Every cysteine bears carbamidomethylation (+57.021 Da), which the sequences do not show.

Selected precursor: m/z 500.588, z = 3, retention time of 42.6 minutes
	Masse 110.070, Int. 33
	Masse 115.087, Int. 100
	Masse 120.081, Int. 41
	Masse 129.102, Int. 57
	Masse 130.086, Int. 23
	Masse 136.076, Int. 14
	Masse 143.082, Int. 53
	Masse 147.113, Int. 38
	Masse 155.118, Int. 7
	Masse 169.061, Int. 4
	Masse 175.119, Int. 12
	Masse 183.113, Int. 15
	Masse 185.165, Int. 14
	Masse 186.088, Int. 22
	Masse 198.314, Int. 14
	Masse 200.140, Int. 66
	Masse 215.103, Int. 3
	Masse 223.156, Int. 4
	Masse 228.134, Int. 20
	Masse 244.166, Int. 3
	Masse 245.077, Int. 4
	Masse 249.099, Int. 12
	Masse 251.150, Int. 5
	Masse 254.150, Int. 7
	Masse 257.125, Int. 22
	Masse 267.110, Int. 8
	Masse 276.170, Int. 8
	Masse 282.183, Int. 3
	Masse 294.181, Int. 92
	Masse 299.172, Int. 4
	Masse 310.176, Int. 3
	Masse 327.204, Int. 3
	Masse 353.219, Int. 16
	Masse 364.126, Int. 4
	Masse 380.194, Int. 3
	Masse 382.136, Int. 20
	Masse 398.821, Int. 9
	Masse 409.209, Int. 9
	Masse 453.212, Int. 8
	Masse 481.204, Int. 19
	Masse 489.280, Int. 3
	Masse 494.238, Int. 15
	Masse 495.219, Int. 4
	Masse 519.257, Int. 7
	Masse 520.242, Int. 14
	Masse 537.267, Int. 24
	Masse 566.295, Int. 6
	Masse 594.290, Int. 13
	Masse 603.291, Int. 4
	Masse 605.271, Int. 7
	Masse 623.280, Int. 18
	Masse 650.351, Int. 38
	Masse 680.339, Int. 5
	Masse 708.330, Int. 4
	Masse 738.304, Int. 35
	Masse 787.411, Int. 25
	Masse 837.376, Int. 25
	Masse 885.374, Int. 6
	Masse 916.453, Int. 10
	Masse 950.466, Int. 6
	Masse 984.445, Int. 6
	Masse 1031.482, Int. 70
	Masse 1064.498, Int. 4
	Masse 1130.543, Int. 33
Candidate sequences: {"AANLVDEHIQDFK": "high"}
Calculated monoisotopic mass: 1498.7416 Da | Intensity explained: 78% | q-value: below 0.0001 | Organism: Schistosoma mansoni | Observed mass: 1498.742 Da
Assignments:
	Masse 110.070, Int. 33 immonium H
	Masse 115.087, Int. 100 a2
	Masse 120.081, Int. 41 immonium F
	Masse 129.102, Int. 57 y1-H2O
	Masse 130.086, Int. 23 y1-NH3
	Masse 136.076, Int. 14 unknown
	Masse 143.082, Int. 53 b2
	Masse 147.113, Int. 38 y1
	Masse 155.118, Int. 7 unknown
	Masse 169.061, Int. 4 unknown
	Masse 175.119, Int. 12 unknown
	Masse 183.113, Int. 15 unknown
	Masse 185.165, Int. 14 unknown
	Masse 186.088, Int. 22 internal-AN
	Masse 198.314, Int. 14 unknown
	Masse 200.140, Int. 66 internal-NL-CO
	Masse 215.103, Int. 3 internal-VD
	Masse 223.156, Int. 4 internal-HI-CO
	Masse 228.134, Int. 20 internal-NL
	Masse 244.166, Int. 3 unknown
	Masse 245.077, Int. 4 internal-DE
	Masse 249.099, Int. 12 internal-EH-H2O
	Masse 251.150, Int. 5 internal-HI
	Masse 254.150, Int. 7 unknown
	Masse 257.125, Int. 22 b3
	Masse 267.110, Int. 8 internal-EH
	Masse 276.170, Int. 8 y2-H2O
	Masse 282.183, Int. 3 unknown
	Masse 294.181, Int. 92 y2
	Masse 299.172, Int. 4 internal-ANL
	Masse 310.176, Int. 3 unknown
	Masse 327.204, Int. 3 internal-NLV
	Masse 353.219, Int. 16 unknown
	Masse 364.126, Int. 4 internal-DEH-H2O
	Masse 380.194, Int. 3 internal-EHI
	Masse 382.136, Int. 20 internal-DEH
	Masse 398.821, Int. 9 unknown
	Masse 409.209, Int. 9 y3
	Masse 453.212, Int. 8 unknown
	Masse 481.204, Int. 19 internal-VDEH
	Masse 489.280, Int. 3 unknown
	Masse 494.238, Int. 15 internal-HIQD
	Masse 495.219, Int. 4 internal-DEHI
	Masse 519.257, Int. 7 y4-H2O
	Masse 520.242, Int. 14 y4-NH3
	Masse 537.267, Int. 24 y4
	Masse 566.295, Int. 6 b6-H2O
	Masse 594.290, Int. 13 unknown
	Masse 603.291, Int. 4 unknown
	Masse 605.271, Int. 7 unknown
	Masse 623.280, Int. 18 unknown
	Masse 650.351, Int. 38 y5
	Masse 680.339, Int. 5 unknown
	Masse 708.330, Int. 4 unknown
	Masse 738.304, Int. 35 unknown
	Masse 787.411, Int. 25 y6
	Masse 837.376, Int. 25 unknown
	Masse 885.374, Int. 6 unknown
	Masse 916.453, Int. 10 y7
	Masse 950.466, Int. 6 unknown
	Masse 984.445, Int. 6 unknown
	Masse 1031.482, Int. 70 y8
	Masse 1064.498, Int. 4 unknown
	Masse 1130.543, Int. 33 y9

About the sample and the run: Organism(s): Schistosoma mansoni. Cleaved with trypsin.